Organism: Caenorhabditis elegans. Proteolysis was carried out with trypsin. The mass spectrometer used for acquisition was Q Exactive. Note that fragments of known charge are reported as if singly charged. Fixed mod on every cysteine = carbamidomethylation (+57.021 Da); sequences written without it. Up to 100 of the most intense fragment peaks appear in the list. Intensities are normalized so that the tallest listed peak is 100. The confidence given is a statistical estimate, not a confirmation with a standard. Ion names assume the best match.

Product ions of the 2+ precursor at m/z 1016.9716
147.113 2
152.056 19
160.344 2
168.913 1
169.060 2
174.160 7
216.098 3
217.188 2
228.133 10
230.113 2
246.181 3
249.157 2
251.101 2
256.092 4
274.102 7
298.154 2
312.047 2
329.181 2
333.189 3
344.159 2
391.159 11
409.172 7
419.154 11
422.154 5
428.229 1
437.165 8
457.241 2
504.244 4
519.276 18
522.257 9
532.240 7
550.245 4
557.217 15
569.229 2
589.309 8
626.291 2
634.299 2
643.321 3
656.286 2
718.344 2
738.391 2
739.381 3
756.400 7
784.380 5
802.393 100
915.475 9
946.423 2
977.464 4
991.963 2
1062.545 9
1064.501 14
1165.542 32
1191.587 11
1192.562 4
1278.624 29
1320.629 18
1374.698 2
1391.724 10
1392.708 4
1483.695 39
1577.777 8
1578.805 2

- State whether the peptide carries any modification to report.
  Modifications to report: none.

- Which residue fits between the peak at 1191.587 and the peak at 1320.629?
  The step is 129.042; glutamate (E) has residue mass 129.043 and matches it.

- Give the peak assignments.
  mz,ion
147.113,y1
169.060,b2-H2O
246.181,y2
251.101,internal-SY
256.092,b3-H2O
274.102,b3
409.172,a4
419.154,b4-H2O
422.154,internal-YEE
437.165,b4
519.276,y5
522.257,a5
532.240,b5-H2O
550.245,b5
557.217,internal-PADGTD
634.299,y6
784.380,y8-H2O
802.393,y8
915.475,y9
1062.545,y10
1191.587,y11
1320.629,y12
1483.695,y13

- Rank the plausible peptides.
  EGSYIYEEFIPADGTDVK
Posterior probability: 99%

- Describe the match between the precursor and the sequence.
  From the calculated m/z, 1016.9729, an error of -1.3 ppm follows.

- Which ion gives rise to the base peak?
  The ion at m/z 802.393 is y8, corresponding to the last 8 residues (PADGTDVK), charge 1+.

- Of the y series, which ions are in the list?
  y1, y2, y5, y6, y8, y9, y10, y11, y12 and y13.

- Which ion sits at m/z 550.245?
  You are looking at b5 at m/z 550.245, which corresponds to the first 5 residues (EGSYI), charge 1+.